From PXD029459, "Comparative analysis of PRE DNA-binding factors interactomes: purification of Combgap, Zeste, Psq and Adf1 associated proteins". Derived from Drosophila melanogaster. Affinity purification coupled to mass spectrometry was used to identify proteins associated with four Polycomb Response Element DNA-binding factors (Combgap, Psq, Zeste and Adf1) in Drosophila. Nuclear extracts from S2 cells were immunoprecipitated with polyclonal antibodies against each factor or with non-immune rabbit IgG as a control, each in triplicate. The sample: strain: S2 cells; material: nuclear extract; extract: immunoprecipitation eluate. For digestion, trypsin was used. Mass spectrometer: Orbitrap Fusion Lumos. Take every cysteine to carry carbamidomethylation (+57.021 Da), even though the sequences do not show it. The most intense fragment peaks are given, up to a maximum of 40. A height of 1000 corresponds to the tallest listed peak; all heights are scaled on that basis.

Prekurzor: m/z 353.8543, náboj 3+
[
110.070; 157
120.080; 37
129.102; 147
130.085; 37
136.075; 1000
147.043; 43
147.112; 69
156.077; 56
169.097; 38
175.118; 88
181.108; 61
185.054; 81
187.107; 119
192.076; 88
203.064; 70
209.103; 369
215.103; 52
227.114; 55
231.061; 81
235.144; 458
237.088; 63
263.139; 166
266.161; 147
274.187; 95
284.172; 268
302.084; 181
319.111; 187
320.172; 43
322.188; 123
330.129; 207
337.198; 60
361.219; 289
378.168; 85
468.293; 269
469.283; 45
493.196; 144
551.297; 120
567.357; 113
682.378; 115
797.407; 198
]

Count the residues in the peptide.
9 residues.

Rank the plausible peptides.
  YVDDVIAHK, probability 99%

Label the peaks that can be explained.
y1 = 147.112 | y2 = 284.172 | y4 = 468.293 | y5 = 567.357 | y6 = 682.378 | y7 = 797.407 | b2 = 263.139 | b3 = 378.168 | b4 = 493.196 | y1-18 = 129.102 | y1-17 = 130.085 | y2-18 = 266.161 | y3-18 = 337.198 | a2 = 235.144 | internal AH-28 = 181.108 | internal VD-28 = 187.107 | internal DD-28 = 203.064 | internal AH = 209.103 | internal VD = 215.103 | internal DD = 231.061 | internal IAH = 322.188 | internal VDD = 330.129 | immonium H = 110.070 | immonium Y = 136.075

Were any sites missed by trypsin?
No missed cleavages.

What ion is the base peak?
mz=136.075; ion=immonium Y; description=the immonium ion of tyrosine

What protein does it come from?
Eukaryotic translation initiation factor 3 subunit F-1 (eIF3f1, Q9VN50), residues 209 to 217.